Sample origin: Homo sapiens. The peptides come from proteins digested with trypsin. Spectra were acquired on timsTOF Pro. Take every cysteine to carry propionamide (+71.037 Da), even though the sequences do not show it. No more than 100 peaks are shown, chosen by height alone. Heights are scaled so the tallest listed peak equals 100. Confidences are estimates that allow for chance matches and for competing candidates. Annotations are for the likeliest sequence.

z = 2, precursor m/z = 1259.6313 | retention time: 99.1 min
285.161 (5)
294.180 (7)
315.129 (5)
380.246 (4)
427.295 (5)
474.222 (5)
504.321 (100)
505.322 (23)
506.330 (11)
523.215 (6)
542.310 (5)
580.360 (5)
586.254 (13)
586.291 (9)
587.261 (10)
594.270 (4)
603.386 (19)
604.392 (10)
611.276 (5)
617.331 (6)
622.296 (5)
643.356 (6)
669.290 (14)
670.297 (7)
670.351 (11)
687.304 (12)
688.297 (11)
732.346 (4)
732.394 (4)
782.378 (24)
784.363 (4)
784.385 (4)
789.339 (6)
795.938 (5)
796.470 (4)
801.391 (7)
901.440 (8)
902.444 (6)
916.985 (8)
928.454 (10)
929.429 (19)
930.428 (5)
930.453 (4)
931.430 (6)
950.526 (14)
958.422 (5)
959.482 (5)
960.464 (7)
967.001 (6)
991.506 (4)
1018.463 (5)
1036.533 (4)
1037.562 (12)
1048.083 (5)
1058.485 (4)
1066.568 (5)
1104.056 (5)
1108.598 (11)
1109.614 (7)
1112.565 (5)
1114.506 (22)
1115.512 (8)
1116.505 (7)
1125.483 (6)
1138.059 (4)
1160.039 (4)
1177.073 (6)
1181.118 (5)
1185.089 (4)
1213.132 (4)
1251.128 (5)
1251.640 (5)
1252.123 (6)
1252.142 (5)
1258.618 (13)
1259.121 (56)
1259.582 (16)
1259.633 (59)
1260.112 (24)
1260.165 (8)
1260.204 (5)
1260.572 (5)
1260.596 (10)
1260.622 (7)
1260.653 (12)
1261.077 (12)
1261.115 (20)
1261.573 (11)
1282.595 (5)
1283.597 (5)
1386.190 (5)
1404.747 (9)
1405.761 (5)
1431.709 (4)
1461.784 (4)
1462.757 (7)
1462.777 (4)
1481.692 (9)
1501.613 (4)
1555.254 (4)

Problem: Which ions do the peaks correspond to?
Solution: 294.180 y2, 504.321 y4, 603.386 y5, 950.526 y8, 1037.562 y9, 1108.598 y10, 1404.747 y13, 1461.784 y14, 967.001 y18(2+), 586.254 b5, 687.304 b6, 929.429 b8, 1114.506 b10, 1282.595 b12, 1481.692 b14, 669.290 b6-18, 782.378 b7-18, 1251.128 p-17(2+), 1259.633 p(2+), 315.129 internal EQG, 505.322 y4+i, 506.330 y4+2i, 587.261 b5+i, 604.392 y5+i, 670.297 b6-18+i, 930.428 b8+i, 1115.512 b10+i, 1251.640 p-17(2+)+i, 1252.142 p-17(2+)+2i, 1283.597 b12+i, 1405.761 y13+i, 1462.777 y14+i

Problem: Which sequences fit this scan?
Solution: [-17.0265]-QTIMETLEQGPAQASPSYVPLFK (very strong)